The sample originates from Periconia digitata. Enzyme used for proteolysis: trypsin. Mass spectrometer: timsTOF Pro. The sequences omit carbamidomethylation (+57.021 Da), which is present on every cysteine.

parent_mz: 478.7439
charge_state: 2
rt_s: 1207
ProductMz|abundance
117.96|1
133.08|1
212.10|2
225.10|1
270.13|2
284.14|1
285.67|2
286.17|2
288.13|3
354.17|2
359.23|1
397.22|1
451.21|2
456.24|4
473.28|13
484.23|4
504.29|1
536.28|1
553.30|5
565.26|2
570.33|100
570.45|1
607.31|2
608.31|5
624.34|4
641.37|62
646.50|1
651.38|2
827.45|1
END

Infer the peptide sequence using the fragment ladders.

The uncharged mass of the precursor at m/z 478.7439 (2+) is 955.473 Da.

From the C-terminus, the y series, with water plus one proton (19.018) as its origin:
y(n) 359.23: +340.21 = a gap (residues unknown)
y(n) 473.28: +114.05 = N
y(n) 570.33: +97.05 = P
y(n) 641.37: +71.04 = A
y(n) 827.45: +186.08 = W
Last y ion to MH+: 129.03 = E

Sequence with mass gaps: EWAPN[340.21].

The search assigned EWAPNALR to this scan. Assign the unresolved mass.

340.21 = ALR (calculated 340.222)
Peptide mass: 955.488 Da (calculated).

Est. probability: 99%
Fragment ions:
- 285.67: y5^2+
- 288.13: a2
- 359.23: y3
- 456.24: y4-17
- 473.28: y4
- 553.30: y5-17
- 570.33: y5
- 624.34: y6-17
- 641.37: y6
- 827.45: y7